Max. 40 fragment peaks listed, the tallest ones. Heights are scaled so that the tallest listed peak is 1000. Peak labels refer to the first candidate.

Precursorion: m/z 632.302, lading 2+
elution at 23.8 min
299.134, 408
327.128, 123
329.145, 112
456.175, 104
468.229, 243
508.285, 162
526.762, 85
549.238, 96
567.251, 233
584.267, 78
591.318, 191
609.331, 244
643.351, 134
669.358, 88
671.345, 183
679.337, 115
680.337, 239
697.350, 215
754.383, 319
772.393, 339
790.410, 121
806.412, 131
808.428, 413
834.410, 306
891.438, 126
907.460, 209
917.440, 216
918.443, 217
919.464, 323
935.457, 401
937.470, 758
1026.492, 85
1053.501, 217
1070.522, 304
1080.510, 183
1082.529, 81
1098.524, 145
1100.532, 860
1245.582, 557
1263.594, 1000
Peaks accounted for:
329.145 y2+
567.251 y4+
680.337 y5+
808.428 y6+
937.470 y7+
1100.532 y8+
327.128 b2+
456.175 b3+
584.267 b4+
697.350 b5+
834.410 b6+
935.457 b7+
468.229 b7++
1098.524 b8+
549.238 y4-H2O+
790.410 y6-H2O+
919.464 y7-H2O+
1082.529 y8-H2O+
679.337 b5-H2O+
917.440 b7-H2O+
918.443 b7-NH3+
1080.510 b8-H2O+
299.134 a2+
669.358 a5+
806.412 a6+
907.460 a7+
1070.522 a8+
1263.594 precursor+
508.285 internal EKLH
Proposed peptide: YYEKLHTYF
Conf.: 99%
PTMs: none; Monoisotopic mass: 1262.5972 Da; Matched intensity: 76%; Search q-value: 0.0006; Protein match: Integrin beta-4 (ITGB4, P16144); Neutral mass: 1262.589 Da; Stretches of unproven order: none

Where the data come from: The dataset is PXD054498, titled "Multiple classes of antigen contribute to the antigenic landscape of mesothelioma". Sample: Homo sapiens. Recorded for this sample: material: pleural effusion cells; clinical group: epithelioid malignant pleural mesothelioma; extract: HLA class I peptides (W6/32 immunoprecipitation). A protease was not used on the sample before the peptides were measured. Instrument for these spectra: Bruker Daltonics timsTOF series.